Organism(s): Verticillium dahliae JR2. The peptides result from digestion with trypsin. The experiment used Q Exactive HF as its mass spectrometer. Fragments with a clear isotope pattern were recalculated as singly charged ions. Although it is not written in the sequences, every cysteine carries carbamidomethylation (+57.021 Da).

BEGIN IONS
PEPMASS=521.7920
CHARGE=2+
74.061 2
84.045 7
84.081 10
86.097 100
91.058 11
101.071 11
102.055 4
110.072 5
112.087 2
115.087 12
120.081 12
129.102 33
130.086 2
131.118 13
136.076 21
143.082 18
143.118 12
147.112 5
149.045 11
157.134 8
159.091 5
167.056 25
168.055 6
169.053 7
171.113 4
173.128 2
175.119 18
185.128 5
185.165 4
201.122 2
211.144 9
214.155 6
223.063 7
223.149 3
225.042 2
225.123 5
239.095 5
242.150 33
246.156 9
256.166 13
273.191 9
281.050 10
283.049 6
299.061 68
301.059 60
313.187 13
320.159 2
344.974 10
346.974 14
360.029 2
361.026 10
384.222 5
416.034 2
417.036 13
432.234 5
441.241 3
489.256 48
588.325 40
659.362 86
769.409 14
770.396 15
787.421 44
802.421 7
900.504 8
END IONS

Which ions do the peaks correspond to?
86.097 imm. L/I, 659.362 y6, 489.256 y4, 787.421 y7, 588.325 y5, 242.150 LQ internal, 175.119 y1, 143.082 b2, 770.396 y7-NH3, 256.166 b3, 313.187 ALQ internal, 115.087 a2, 143.118 AV-CO internal, 101.071 imm. Q, 246.156 y2, 157.134 AL-CO internal, 900.504 y8, 84.045 imm. Q-NH3, 214.155 LQ-CO internal, 159.091 imm. W, 185.128 AL internal, 432.234 y3, 384.222 b4, 171.113 AV internal, 112.087 imm. R-NH3

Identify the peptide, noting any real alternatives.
{"AALQAVGWAR": "99%"}